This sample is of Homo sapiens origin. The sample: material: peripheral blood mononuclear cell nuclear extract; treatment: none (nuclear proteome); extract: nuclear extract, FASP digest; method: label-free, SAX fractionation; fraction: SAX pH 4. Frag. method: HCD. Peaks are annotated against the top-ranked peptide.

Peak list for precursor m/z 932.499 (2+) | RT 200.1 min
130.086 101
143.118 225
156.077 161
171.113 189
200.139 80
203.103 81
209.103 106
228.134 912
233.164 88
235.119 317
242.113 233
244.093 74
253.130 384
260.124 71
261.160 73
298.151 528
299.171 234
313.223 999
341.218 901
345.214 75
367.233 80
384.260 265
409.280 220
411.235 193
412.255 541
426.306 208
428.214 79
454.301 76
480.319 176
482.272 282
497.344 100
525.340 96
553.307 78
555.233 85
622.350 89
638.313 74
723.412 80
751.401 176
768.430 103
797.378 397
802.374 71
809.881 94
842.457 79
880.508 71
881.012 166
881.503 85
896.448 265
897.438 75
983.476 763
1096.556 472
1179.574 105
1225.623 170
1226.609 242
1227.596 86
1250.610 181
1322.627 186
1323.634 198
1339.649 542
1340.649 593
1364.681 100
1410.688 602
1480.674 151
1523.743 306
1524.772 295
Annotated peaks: a4+ = 313.223, b3+ = 228.134, b4+ = 341.218, y10+ = 983.476, y14+ = 1410.688, y13+ 13C = 1340.649, y13+ = 1339.649, internal ILAN = 412.255, y3+ = 298.151, y11+ = 1096.556, y8+ = 797.378, y5+ = 482.272, y9+ = 896.448, internal LAN = 299.171, a2+ = 143.118, a5+ = 426.306, y13-NH3+ 13C = 1323.634, y4+ = 411.235, b2+ = 171.113, y13-NH3+ = 1322.627, b8-NH3+ = 751.401, internal HA = 209.103, b8+ = 768.430, a6+ = 497.344, b6+ = 525.340, b7-NH3+ = 622.350, b9+ = 881.503, a3+ = 200.139, internal LANE = 428.214, y6+ = 553.307, b5+ = 454.301, internal NE = 244.093
Potential peptides:
  IGGILANELSVDEAALHAA - 99%
Modifications: none
Monoisotopic mass: 1862.9738 Da
Share of listed intensity explained: 69%
Cleavages seen: 13 of 18
Precursor neutral mass: 1862.983 Da